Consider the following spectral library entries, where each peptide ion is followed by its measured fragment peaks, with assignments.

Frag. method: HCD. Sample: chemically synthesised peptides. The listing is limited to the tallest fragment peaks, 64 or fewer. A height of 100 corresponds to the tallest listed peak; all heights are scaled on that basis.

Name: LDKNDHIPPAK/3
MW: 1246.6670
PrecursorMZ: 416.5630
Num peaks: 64
110.071 4 imm(H)
129.102 16 y1-H2O
130.087 7 y1-NH3
136.075 2
147.113 12 y1
169.096 2 int. PA
175.119 2
183.113 3
187.107 2
195.112 3 int. PP
201.123 6 a2
206.631 13 y4^2
218.150 3 y2
223.155 1 int. HI-CO
226.117 2
229.117 8 b2
244.128 2 int. DK
251.150 2 int. HI
266.150 9 int. PPA
284.161 18
315.202 21 y3
339.664 5
348.177 22
362.174 28 b6^2
382.210 2
394.245 6 y4-H2O
395.714 2
396.211 2
404.719 23
409.712 2 b7-H2O^2
410.558 5 prec-H2O^3
410.701 3
410.894 6 prec-H2O^3 iso1
411.219 2
412.255 100 y4
418.717 9 b7^2
446.239 5 y8^2
467.240 6 b8^2
480.218 2 int. NDHI
494.746 2
495.231 5 int. KNDH
501.774 3 y9-NH3^2
502.269 2
510.286 13 y9^2
515.263 2
525.342 7 y5
551.292 2 b10^2
551.784 2
558.794 5 y10-H2O^2
559.290 5 y10-NH3^2
567.799 31 y10^2
582.263 3
586.281 3 b5
608.316 7
610.254 5
695.342 6 a6
705.340 6
706.327 5
723.342 50 b6
808.434 2 a7
820.393 2
836.426 12 b7
891.466 3 y8
988.478 2
ID confidence: high